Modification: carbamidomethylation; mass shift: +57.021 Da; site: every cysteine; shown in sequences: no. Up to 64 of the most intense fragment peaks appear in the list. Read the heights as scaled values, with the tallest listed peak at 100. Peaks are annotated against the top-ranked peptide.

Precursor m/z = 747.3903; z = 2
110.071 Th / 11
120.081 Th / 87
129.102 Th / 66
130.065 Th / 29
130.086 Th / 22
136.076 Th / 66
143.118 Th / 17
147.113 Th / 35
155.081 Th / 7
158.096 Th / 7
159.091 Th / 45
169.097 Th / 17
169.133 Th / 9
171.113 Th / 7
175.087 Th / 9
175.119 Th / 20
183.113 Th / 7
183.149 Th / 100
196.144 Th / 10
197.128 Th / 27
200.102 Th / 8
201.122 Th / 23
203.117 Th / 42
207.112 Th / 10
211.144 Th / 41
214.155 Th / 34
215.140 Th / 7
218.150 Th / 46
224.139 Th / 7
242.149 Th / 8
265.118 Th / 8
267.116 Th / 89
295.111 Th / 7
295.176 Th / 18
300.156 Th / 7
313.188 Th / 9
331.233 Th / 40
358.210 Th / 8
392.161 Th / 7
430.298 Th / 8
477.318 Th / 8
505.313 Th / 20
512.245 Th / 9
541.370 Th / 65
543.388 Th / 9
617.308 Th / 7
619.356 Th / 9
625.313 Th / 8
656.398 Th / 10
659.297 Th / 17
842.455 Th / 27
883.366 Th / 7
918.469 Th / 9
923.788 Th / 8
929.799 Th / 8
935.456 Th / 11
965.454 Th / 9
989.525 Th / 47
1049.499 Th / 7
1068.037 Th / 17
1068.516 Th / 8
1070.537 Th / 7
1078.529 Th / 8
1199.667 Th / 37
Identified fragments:
147.113  y1
218.150  y2
331.233  y3
541.370  y5
656.398  y6
842.455  y8
989.525  y9
1199.667  y11
295.111  b2
392.161  b3
129.102  y1-H2O
130.086  y1-NH3
201.122  y2-NH3
267.116  a2
358.210  internal FPL
120.081  immonium F
Putative peptide: M[Oxidation]FPLFADDPILAK
Reliability: very high, 99%
Molecular formula: C71H108N14O19S; Calculated mass: 1492.7636 Da; Explained intensity: 44%; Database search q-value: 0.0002; Observed mass: 1492.766 Da; Residues the ladder does not order: M1-F2, A6-D7, P9-I10

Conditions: The analysed material came from Mytilus edulis. Sample conditions: material: digestive gland mitochondria; extract: phosphoprotein enrichment; treatment: normoxic control. Proteins were digested with trypsin. The instrument used was Q Exactive.